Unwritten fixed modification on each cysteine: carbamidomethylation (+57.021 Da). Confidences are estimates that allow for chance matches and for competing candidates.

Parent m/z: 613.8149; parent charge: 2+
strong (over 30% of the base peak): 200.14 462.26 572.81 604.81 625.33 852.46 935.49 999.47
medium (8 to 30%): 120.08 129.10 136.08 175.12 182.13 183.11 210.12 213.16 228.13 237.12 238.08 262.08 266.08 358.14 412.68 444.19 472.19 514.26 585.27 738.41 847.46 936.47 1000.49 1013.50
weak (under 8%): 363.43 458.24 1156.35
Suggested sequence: QVM[Oxidation]NLYSSLR, probability 99%
Chemical formula: C52H87N15O17S; Matched intensity: 56%; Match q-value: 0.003; Taxon: Caenorhabditis elegans; Neutral mass: 1225.615 Da
Annotation:
604.81,precursor-18^2
625.33,y5
462.26,y4
200.14,a2
852.46,y7
935.49,y8-64
358.14,b3-17
175.12,y1
738.41,y6
585.27,b5-17
210.12,b2-18
228.13,b2
136.08,immonium Y

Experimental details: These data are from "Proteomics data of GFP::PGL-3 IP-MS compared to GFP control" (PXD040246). Taxon: Caenorhabditis elegans. Immunoprecipitation-mass spectrometry was used to identify protein components of PGL granules in heat-stressed Caenorhabditis elegans embryos. GFP::PGL-3 was pulled down with GFP-Trap beads from extracts of embryos grown at 26 °C and compared with a GFP-only control pull-down. The sample: material: embryos; treatment: heat stress (26 °C); extract: GFP-Trap immunoprecipitation. Protease for the digest: trypsin. Fragmentation: HCD; instrument: Orbitrap Exploris 480.